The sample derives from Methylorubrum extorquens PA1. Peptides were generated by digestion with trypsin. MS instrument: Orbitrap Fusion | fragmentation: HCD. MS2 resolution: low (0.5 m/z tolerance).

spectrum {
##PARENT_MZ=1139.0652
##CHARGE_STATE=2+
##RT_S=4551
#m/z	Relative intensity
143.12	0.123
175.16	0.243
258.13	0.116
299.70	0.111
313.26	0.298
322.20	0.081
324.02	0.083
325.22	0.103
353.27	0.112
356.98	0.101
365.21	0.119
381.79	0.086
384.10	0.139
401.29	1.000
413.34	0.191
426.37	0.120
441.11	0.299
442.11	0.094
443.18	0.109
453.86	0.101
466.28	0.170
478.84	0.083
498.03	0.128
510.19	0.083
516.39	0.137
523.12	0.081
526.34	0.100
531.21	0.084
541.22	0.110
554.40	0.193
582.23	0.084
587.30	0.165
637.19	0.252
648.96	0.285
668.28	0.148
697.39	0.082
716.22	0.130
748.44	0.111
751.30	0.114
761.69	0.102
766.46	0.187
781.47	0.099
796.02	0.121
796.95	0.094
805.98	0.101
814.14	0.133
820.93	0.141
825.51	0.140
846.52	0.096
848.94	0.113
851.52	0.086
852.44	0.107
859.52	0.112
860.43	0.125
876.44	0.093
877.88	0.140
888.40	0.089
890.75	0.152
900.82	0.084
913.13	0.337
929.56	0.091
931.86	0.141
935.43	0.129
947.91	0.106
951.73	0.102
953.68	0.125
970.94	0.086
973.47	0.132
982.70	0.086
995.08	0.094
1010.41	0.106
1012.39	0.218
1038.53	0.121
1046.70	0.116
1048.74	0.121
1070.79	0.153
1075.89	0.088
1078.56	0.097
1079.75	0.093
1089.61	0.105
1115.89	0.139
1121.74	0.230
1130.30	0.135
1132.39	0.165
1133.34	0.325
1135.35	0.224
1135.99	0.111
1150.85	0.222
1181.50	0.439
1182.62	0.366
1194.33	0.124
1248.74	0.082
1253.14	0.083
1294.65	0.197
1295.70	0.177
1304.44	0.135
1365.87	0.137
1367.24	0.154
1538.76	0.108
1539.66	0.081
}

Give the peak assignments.
175.16 = y1, 313.26 = b3, 401.29 = y3, 413.34 = a5, 516.39 = y4, 526.34 = a6, 554.40 = b6, 587.30 = y5, 851.52 = y7, 1078.56 = b12-H2O, 1130.30 = parent-H2O^2+, 1181.50 = y10, 1182.62 = y10 13C, 1248.74 = b14-H2O, 1294.65 = y11, 1295.70 = y11 13C

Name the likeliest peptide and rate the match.
LAQAGIGEATALGLC[+57.0215]TYADPER
Reliability: very strong, 99%

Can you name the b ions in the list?
b3 and b6.

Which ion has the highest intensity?
m/z 401.29 corresponds to y3, i.e. the last 3 residues (PER), charge 1+.

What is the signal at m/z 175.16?
m/z 175.16 represents y1, namely the last residue (R), charge 1+.

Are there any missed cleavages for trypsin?
No.